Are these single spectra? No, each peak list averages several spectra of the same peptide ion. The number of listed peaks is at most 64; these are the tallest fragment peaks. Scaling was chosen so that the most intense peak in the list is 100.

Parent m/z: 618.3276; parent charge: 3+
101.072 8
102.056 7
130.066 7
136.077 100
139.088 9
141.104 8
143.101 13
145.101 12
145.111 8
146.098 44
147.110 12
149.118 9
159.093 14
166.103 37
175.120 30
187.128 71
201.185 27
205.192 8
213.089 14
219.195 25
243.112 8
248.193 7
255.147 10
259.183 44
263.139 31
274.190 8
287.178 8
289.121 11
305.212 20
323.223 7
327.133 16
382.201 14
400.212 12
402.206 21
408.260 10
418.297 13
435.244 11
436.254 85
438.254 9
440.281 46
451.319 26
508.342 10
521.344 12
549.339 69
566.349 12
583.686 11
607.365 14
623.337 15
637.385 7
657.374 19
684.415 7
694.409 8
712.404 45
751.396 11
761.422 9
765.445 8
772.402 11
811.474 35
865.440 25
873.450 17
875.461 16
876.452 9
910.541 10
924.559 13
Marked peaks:
175.120,y1 +R
274.190,y2 +V
623.337,y4 +WY
751.396,y5 +Q
865.440,y6 +N
436.254,b1 +[+304.2054]-M
549.339,b2 +L
761.422,b4 +PD
875.461,b5 +N
408.260,a1
521.344,a2
327.133,internal-PDN
101.072,imm Q
136.077,imm Y
159.093,imm W
305.212,cleaved tag
876.452,b5 iso1
Proposed sequence: [+304.2054]-MLPDNINQWYVR (high)
Modified residues: an iTRAQ 8-plex tag on the N-terminus | Calculated mass: 1851.9608 Da | Bond coverage: 9 of 11 | Protein match: Multidrug resistance protein MdtF (mdtF, P37637) | Residues: 779-790 | Order not shown by the fragments: P3-D4, W9-Y10

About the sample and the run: Sampled organism(s): Escherichia coli. These are HCD spectra.